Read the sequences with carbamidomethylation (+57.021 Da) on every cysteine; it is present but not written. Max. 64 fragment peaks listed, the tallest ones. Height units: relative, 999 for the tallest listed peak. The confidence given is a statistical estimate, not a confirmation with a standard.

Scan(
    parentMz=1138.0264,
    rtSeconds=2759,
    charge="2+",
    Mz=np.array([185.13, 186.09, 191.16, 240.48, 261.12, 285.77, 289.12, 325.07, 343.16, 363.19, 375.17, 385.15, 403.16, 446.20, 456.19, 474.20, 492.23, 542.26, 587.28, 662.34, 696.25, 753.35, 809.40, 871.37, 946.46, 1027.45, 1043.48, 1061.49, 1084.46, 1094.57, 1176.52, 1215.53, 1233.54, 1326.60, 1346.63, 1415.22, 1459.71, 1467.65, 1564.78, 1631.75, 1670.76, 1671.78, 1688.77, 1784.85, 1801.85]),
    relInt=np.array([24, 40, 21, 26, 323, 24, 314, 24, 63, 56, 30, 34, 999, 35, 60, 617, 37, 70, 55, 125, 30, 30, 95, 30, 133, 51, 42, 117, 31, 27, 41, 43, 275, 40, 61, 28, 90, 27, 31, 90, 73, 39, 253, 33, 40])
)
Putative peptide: (+26.02)-DFNAIGGDLIGDDHFGLESEK
Confidence: strong, 90%
Theoretical neutral mass: 2274.0441 Da
Mass error: -2.6 ppm
Explained intensity: 89%
Bonds covered: 16 of 20
From protein: Hypothetical lipoprotein (Fjoh_0823, A5FLQ8)
Precursor neutral mass: 2274.038 Da
Order not shown by the fragments: D1-F2, G7-D8, S19-K21
Annotation: y3 +SEK = 363.19, y4 +E = 492.23, y6 +GL = 662.34, y7 +F = 809.40, y8 +H = 946.46, y9 +D = 1061.49, y10 +D = 1176.52, y11 +G = 1233.54, y12 +I = 1346.63, y13 +L = 1459.71, y15 +GD = 1631.75, y16 +G = 1688.77, y17 +I = 1801.85, b2 +(+26.02)-DF = 289.12, b3 +N = 403.16, b4 +A = 474.20, b5 +I = 587.28, b16 = 1670.76, y9-H2O = 1043.48, y11-H2O = 1215.53, y17-NH3 = 1784.85, b3-H2O = 385.15, b4-H2O = 456.19, a2 = 261.12, a3 = 375.17, a4 = 446.20, int AI = 185.13, int NA = 186.09, int IGGD = 343.16

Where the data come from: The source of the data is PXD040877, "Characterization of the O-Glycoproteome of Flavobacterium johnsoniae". Organism of origin: Flavobacterium johnsoniae UW101. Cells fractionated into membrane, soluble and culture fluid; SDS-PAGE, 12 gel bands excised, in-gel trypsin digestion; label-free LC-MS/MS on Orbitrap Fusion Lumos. Protein digestion was performed with trypsin. Acquisition was done on Orbitrap Fusion Lumos.